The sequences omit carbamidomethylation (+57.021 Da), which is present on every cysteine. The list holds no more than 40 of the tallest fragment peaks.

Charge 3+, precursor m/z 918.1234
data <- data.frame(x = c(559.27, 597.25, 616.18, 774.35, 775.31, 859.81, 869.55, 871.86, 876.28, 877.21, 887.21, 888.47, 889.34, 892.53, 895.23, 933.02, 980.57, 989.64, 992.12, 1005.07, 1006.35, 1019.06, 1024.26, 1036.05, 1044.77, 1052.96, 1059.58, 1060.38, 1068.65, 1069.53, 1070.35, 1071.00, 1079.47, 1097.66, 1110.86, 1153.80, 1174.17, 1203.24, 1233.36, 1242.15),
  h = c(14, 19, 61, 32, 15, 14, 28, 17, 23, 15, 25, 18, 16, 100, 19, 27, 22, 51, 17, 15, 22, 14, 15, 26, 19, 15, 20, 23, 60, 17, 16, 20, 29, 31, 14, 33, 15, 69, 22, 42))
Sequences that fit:
#1 FEFTPGRDTAEGVSQELISAGLVDGR via the M+1 peak: 0.40
Observed mass: 2751.348 Da (M+1 peak)
Annotated peaks: 559.27 y5; 616.18 y6; 774.35 y8; 775.31 y8 iso1; 876.28 b16++; 887.21 y9; 892.53 y18-H2O++; 933.02 b17++; 980.57 b18-H2O++; 989.64 b18++; 1059.58 b20-H2O++; 1068.65 b20++; 1153.80 b22++; 1203.24 b23++; 1233.36 b11-H2O

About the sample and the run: Cleavage enzyme: trypsin. Tandem mass spectra were obtained by CID. Low-resolution MS/MS; allow 0.5 m/z on fragment masses.